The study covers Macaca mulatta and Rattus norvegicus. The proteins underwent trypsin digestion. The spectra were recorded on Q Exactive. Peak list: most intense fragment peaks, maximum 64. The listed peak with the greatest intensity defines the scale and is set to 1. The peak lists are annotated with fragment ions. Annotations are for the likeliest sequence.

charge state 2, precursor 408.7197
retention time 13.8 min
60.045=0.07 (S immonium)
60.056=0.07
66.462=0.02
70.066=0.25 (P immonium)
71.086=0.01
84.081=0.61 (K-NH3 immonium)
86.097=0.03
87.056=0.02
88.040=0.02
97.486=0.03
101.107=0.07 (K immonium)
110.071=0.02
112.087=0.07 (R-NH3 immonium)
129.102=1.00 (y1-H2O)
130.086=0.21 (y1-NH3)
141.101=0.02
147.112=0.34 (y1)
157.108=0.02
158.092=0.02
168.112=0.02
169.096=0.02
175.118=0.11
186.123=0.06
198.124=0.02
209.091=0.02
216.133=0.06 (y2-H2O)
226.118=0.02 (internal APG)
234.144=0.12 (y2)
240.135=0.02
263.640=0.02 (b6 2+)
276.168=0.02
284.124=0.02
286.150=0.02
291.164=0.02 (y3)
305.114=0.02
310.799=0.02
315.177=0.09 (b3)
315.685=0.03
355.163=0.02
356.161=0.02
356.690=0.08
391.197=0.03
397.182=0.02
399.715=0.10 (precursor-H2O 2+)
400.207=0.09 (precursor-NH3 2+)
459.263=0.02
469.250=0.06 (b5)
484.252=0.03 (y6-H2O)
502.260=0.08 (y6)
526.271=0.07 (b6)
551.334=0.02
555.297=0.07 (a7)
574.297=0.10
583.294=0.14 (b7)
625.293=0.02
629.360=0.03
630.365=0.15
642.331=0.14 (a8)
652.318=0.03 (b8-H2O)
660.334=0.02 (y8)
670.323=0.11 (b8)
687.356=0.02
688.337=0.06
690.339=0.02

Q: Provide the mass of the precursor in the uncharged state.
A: 815.425 Da, from (m/z − 1.00728) × 2.

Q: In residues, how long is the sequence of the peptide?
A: Peptide length = 9 residues.

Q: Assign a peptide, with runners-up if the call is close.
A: RSAPGGGSK
Conf.: 0.99

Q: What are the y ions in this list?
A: y1, y2, y3, y6 and y8.

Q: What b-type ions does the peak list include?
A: b3, b5, b6, b7 and b8.

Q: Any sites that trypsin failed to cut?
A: 1, on the C-terminal side of R1.

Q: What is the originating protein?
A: Nucleophosmin (NPM1, F7AWJ2, Macaca mulatta), residues 142 to 150; the same sequence is also encoded elsewhere (other genes: 3).